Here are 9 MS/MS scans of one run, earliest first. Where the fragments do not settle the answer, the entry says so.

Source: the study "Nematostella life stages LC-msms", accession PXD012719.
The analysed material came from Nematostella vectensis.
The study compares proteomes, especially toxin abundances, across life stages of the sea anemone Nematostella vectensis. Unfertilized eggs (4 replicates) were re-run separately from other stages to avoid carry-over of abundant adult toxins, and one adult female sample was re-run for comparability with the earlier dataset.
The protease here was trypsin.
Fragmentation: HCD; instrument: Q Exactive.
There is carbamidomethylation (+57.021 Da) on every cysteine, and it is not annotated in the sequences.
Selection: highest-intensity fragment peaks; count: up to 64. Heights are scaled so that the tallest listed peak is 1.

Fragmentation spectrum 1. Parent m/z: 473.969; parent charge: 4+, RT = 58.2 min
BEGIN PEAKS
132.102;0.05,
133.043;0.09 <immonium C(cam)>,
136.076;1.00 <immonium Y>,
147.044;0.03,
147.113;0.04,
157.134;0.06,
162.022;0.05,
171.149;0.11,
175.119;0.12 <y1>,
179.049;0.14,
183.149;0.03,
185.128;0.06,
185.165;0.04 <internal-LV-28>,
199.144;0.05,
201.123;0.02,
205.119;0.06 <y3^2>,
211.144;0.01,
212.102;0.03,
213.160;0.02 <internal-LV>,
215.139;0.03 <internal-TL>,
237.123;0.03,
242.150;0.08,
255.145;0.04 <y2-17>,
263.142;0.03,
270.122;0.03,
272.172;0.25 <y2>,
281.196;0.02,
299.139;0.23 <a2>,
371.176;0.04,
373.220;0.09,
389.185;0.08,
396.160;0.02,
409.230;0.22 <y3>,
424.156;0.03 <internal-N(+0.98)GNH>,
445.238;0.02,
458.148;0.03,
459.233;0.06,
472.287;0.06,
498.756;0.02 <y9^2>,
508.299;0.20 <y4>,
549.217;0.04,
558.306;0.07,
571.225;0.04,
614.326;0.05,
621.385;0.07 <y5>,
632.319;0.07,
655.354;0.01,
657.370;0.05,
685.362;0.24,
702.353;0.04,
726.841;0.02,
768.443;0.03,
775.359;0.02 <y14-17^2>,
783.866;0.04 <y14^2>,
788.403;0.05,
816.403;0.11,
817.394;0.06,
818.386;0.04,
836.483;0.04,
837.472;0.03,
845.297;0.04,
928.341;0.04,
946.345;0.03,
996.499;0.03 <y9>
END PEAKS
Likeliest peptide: YYN(+0.98)GNHFCGGTLVHPR
Estimated confidence: 0.45
Close rivals: YYNGN(+0.98)HFCGGTLVHPR (0.45)

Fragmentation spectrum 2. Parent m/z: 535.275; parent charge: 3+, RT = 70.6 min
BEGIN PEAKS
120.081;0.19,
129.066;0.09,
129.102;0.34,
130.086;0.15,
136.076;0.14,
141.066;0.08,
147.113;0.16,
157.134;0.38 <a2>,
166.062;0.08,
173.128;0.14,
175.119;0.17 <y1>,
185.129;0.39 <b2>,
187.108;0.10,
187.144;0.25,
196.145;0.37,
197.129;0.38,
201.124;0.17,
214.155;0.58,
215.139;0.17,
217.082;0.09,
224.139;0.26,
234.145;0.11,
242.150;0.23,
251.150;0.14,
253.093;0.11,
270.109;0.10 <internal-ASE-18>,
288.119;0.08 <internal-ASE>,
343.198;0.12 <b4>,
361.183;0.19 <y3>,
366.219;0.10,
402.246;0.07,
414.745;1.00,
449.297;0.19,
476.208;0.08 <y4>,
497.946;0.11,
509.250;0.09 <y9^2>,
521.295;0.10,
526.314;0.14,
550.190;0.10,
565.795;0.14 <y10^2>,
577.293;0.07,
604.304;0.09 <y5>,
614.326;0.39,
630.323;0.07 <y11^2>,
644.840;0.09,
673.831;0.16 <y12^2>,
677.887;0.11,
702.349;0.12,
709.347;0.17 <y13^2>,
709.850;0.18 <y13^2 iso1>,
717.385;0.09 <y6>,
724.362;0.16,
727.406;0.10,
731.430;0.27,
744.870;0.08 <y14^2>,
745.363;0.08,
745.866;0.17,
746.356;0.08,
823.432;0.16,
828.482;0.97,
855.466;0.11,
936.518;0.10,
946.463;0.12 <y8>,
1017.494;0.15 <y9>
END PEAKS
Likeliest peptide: LAASELANDIKDGER via the M+2 peak
Estimated confidence: 0.99
Close rivals: none

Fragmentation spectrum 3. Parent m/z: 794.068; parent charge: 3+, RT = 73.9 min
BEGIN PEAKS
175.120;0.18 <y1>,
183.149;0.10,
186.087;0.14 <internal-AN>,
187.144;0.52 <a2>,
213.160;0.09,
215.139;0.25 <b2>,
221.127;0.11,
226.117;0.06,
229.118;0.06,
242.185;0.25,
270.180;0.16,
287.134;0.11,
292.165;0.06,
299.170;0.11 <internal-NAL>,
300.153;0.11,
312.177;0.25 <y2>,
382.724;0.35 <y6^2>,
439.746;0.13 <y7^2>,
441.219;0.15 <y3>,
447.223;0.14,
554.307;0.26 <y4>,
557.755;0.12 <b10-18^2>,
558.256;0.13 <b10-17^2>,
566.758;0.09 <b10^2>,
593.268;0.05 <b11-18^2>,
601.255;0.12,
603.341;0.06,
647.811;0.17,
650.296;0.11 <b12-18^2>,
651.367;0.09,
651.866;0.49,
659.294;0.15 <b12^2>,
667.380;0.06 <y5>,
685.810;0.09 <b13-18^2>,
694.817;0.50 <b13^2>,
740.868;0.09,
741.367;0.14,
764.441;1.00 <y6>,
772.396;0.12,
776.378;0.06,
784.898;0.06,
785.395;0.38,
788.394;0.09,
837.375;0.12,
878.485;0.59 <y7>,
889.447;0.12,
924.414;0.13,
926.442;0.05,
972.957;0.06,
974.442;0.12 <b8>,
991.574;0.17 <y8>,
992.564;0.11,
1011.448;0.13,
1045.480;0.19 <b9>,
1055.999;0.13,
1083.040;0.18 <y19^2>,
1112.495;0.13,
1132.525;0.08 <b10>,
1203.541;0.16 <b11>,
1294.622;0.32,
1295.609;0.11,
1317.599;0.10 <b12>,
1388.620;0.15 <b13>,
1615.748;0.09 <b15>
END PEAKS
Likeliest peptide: TIEESREEASANALNPLLEHR via the M+1 peak
Estimated confidence: 0.99
Close rivals: none

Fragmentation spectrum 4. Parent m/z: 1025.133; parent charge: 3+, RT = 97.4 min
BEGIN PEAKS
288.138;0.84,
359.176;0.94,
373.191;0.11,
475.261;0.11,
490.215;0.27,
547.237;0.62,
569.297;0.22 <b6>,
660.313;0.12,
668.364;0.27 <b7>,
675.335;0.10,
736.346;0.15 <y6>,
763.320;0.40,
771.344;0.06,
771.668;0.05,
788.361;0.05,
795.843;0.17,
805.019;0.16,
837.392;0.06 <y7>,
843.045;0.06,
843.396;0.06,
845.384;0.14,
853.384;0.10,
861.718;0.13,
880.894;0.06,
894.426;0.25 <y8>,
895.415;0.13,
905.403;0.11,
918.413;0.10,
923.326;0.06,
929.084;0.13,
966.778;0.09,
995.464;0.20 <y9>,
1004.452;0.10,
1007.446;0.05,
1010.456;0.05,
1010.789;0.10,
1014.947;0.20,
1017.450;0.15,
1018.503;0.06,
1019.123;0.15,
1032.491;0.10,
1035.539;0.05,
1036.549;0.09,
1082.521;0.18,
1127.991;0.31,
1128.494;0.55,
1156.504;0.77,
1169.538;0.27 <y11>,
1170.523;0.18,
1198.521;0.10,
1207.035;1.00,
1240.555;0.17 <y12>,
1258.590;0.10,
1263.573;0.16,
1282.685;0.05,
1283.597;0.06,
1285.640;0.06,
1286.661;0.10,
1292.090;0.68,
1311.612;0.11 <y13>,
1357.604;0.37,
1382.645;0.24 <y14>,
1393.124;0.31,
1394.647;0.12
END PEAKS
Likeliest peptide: VGDSPIVGCGGYADNQVAAASSTGTGEMIMR via the M+2 peak
Estimated confidence: 0.90
Close rivals: none

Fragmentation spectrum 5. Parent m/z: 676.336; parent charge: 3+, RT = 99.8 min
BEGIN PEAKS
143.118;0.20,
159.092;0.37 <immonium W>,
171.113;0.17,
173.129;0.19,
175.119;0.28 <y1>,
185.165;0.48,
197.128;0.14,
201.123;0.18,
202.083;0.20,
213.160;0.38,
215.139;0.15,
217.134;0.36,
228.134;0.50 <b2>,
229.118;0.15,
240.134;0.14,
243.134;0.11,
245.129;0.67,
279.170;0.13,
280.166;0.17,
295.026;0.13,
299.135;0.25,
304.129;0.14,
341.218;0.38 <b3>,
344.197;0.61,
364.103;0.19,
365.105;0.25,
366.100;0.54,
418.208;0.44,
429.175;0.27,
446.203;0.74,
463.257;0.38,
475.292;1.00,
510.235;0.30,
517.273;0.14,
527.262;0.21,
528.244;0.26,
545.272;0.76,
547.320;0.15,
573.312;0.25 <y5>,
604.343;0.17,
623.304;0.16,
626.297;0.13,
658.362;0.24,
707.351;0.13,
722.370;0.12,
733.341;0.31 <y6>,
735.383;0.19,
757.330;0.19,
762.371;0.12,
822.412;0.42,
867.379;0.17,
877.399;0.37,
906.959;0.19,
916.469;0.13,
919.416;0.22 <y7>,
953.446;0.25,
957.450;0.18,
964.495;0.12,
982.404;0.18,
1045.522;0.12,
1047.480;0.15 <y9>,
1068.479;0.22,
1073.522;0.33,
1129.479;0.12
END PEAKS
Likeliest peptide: LNLLPADGNAGAWCANVNR via the M+1 peak
Estimated confidence: 0.90
Close rivals: none

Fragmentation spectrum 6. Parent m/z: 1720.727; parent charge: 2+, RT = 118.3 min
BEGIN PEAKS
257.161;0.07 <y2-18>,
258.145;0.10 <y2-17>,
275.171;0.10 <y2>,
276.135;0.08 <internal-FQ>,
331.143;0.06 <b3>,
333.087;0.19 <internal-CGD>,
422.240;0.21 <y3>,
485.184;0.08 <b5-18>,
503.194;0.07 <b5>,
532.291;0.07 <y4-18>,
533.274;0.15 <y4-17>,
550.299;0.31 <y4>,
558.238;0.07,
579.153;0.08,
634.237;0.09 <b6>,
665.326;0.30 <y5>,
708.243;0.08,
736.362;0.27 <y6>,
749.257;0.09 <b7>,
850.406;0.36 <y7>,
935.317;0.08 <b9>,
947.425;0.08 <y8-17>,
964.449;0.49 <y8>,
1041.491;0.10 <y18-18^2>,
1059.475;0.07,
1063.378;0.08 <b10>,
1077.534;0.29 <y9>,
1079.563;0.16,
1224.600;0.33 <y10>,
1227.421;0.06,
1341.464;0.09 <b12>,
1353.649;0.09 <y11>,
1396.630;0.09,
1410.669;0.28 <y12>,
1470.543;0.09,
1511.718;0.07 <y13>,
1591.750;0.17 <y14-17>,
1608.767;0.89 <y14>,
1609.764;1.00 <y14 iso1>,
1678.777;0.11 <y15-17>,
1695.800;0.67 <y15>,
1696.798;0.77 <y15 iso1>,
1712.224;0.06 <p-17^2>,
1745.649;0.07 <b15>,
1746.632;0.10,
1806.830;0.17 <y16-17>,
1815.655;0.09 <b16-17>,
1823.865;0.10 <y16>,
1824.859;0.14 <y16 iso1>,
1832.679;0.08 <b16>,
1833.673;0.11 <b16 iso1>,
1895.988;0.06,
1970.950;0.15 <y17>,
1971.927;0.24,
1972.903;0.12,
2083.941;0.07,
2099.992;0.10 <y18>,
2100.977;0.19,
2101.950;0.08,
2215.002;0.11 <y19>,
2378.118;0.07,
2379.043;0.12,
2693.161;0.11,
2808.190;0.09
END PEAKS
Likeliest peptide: GLCGDMN(+0.98)GEQYDEFQSPTGEFLNNADQFQK
Estimated confidence: 0.95
Close rivals: none

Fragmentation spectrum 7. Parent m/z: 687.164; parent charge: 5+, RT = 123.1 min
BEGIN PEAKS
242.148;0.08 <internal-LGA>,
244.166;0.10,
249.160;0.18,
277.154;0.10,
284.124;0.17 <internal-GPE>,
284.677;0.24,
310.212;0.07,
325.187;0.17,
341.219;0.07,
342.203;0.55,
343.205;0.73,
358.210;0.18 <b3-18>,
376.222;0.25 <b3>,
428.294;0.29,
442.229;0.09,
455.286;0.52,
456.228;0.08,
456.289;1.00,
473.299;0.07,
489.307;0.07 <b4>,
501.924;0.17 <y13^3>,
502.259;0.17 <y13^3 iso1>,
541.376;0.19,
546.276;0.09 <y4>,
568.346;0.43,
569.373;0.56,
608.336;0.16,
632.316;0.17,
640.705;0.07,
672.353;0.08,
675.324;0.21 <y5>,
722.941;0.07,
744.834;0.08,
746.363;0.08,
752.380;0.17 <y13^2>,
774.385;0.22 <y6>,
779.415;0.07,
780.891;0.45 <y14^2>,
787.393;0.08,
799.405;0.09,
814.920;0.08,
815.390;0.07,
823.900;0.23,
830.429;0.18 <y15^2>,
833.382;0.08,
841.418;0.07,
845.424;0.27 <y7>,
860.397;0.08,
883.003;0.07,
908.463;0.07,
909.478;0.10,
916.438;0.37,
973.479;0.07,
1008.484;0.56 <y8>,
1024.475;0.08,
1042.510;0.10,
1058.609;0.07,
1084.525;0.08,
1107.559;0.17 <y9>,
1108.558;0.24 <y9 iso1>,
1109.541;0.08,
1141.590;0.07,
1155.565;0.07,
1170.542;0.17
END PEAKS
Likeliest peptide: VLYLGAASGTTVSHVSDIVGPEGLVYAVEFSHR via the M+1 peak
Estimated confidence: 0.90
Close rivals: none

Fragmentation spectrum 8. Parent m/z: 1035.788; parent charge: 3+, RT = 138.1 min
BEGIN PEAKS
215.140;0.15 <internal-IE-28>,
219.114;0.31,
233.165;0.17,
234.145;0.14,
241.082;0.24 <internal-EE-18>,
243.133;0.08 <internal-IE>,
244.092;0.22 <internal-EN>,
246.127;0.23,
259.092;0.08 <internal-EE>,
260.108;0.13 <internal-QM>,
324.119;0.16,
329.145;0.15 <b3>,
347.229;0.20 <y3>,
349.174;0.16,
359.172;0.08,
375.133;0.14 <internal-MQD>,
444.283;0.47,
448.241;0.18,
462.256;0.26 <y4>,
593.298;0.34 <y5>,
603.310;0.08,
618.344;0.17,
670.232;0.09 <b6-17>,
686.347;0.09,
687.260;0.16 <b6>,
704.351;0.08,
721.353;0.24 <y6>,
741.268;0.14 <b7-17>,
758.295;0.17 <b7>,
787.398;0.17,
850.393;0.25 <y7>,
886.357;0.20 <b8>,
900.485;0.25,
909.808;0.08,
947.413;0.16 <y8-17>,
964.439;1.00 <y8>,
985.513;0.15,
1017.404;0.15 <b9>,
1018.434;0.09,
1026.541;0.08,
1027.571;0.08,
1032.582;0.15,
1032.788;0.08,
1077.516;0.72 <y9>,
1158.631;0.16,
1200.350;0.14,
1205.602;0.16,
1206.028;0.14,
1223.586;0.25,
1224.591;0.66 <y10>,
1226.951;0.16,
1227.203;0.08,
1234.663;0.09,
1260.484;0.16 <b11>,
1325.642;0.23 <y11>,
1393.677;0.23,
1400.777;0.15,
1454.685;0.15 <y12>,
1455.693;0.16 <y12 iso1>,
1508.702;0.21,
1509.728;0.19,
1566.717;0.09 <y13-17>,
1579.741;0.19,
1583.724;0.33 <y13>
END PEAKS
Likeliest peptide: AQEENDAQMQDFIEETFLNEQMDSIK via the M+2 peak
Estimated confidence: 0.98
Close rivals: none

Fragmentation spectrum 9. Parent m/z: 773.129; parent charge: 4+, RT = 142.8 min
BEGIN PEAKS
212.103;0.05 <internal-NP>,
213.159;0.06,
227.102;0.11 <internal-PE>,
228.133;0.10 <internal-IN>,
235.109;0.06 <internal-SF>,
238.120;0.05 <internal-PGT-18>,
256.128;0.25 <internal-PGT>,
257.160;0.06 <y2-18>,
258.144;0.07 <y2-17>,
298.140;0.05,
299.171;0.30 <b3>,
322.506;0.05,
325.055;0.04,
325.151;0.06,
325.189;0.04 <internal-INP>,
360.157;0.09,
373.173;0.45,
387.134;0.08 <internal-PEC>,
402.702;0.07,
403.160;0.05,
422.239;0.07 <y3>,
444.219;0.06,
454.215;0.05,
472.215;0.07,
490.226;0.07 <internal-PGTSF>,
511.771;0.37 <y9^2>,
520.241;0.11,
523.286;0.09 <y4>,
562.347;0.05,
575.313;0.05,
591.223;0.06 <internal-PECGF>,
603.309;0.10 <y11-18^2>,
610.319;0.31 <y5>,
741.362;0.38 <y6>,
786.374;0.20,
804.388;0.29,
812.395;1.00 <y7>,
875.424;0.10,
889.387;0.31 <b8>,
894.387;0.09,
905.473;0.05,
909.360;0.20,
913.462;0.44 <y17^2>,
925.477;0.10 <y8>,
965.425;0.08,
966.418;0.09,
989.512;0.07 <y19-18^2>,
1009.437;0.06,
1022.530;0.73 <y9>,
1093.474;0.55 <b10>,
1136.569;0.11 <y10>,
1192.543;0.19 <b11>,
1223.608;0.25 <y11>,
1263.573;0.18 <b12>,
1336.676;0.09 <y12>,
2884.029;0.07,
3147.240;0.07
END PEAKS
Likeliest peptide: AINPECGFFGVAPGTSFLSNPIAMSTFQK via the M+1 peak
Estimated confidence: 0.99
Close rivals: none